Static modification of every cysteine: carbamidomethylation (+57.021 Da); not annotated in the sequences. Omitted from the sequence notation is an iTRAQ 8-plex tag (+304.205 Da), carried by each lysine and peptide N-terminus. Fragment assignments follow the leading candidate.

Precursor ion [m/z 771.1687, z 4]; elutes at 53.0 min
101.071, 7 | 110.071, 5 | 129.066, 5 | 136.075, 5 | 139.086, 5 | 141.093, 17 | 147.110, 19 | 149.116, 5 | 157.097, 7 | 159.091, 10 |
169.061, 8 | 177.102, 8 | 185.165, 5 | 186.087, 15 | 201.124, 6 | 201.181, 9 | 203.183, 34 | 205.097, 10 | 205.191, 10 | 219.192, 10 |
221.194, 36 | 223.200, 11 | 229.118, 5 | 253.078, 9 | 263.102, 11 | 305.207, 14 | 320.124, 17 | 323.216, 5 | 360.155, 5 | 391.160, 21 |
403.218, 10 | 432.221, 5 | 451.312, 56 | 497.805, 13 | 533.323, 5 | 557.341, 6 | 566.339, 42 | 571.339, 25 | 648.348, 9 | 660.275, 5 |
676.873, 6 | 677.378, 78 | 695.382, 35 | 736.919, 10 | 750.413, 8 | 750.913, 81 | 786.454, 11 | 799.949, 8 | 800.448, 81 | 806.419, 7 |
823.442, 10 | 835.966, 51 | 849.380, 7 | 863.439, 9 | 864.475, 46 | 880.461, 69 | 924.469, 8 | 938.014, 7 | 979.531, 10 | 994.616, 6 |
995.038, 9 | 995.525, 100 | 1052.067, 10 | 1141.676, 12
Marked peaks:
101.071: immonium Q
129.066: int(AG)
157.097: int(VG)
177.102: int(GF-CO)
186.087: int(GQ)
205.097: int(GF)
229.118: int(DL)
263.102: int(DF)
320.124: int(GFD)
360.155: int(FPD)
391.160: int(AGFD)
403.218: y4-H2O²⁺
432.221: y5-NH3²⁺
451.312: y1
497.805: b3²⁺
566.339: y2
571.339: b4²⁺
677.378: b6²⁺
695.382: y3
750.913: b7²⁺
800.448: b8²⁺
806.419: y4-NH3
823.442: y4
835.966: b9²⁺
863.439: y5-NH3
864.475: b10²⁺
880.461: y5
938.014: b11²⁺
979.531: y6
994.616: b3
995.525: b12²⁺
1052.067: b13²⁺
1141.676: b4
Call: KEQFPDFVAGFDLVGQEDK
Match probability: 99%
Also possible: none in contention
Mass error: -4.2 ppm; Matched intensity: 73%; Bond coverage: 15 of 18; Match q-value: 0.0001; From protein: Adenosine deaminase (C7M84_016424, A0A3R7LX68); Position in protein: 125-143; Protein's organism: Penaeus vannamei; Peptide ends: one end was not made by the enzyme; Stretches of unproven order: K1-Q3, P5-D6

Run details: Organism(s): Penaeus vannamei. The sample: material: hepatopancreas; treatment: white spot syndrome virus infection; time: 12 h post infection. Cleaved with trypsin. MS used: Q Exactive HF.